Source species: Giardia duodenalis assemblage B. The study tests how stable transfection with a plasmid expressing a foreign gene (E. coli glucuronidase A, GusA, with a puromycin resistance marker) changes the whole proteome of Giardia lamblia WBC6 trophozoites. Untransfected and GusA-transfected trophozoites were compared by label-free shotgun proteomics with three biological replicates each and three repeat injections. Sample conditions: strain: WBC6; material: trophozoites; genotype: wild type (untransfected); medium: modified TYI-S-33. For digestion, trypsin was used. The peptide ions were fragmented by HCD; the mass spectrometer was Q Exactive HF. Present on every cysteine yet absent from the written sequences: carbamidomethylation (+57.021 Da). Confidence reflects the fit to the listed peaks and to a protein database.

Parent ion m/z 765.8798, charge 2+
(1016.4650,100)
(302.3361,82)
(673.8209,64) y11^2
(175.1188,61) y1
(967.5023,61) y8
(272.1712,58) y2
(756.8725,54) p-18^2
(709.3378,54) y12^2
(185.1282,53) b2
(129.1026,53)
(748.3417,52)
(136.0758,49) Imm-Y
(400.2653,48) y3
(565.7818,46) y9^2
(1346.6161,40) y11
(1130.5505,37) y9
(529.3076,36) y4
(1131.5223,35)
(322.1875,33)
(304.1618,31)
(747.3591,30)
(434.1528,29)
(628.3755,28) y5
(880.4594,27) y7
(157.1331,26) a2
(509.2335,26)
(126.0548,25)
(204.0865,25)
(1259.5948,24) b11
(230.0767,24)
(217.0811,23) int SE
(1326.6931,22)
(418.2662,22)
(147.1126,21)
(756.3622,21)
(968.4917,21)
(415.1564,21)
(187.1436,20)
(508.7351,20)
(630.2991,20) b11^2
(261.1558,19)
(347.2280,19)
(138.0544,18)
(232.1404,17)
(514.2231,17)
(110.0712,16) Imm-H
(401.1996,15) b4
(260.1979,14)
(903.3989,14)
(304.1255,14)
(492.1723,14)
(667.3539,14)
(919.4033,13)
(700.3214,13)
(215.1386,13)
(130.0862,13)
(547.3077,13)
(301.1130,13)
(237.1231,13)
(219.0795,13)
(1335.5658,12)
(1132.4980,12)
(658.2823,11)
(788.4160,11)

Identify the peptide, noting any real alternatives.
1. IASEYSDHVEKPR - 99%

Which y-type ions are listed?
y1, y2, y3, y4, y5, y7, y8, y9, y11 and y12.

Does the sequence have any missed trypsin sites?
There are none.

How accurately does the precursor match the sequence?
With a calculated m/z of 765.8810, the error comes to -1.5 ppm.